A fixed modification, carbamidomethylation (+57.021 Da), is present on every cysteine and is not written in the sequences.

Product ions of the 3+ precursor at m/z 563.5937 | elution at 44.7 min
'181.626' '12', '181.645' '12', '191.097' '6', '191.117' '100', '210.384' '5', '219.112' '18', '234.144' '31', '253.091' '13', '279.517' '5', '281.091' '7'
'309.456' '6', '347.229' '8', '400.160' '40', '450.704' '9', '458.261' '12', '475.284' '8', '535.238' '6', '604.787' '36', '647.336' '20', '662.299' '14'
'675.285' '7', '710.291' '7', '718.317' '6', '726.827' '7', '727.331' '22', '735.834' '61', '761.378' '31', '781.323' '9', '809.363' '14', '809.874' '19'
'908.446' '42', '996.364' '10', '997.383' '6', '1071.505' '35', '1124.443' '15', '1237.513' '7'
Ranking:
  AFFDHYFNGDQISK (0.99)
Modifications: none; Formula: C79H105N19O23; Calculated monoisotopic mass: 1687.7631 Da; Matched intensity: 75%; Bond coverage: 11 of 13; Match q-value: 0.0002; Protein match: Vacuolar transporter chaperone complex subunit 4 (VTC4, P47075); Protein's organism: Saccharomyces cerevisiae
Interpreted peaks: 191.117 = a2; 735.834 = y12++; 908.446 = y8; 400.160 = int FDH; 604.787 = y10++; 1071.505 = y9; 234.144 = y2; 761.378 = y7; 647.336 = y6; 219.112 = b2; 809.363 = y13++; 662.299 = y11++; 253.091 = int DH; 458.261 = y4-NH3; 781.323 = b6; 475.284 = y4; 347.229 = y3; 726.827 = y12-H2O++

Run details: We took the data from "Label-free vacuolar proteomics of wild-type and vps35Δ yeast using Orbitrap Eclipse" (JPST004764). Species of origin: Saccharomyces cerevisiae. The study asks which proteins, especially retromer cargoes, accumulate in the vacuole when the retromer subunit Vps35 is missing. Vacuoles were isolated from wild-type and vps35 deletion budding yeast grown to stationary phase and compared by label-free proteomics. Vacuole isolation from stationary-phase cells; digestion with the Preomics iST kit; label-free DDA on an Orbitrap Eclipse with FAIMS (-45/-65 V); Proteome Discoverer search against UniProt yeast, 1% FDR. Conditions of this sample: strain: BY4741; material: isolated vacuoles; genotype: wild type; time: stationary phase. Digestion was done with trypsin. Spectra were acquired by HCD fragmentation; the instrument was Orbitrap Eclipse.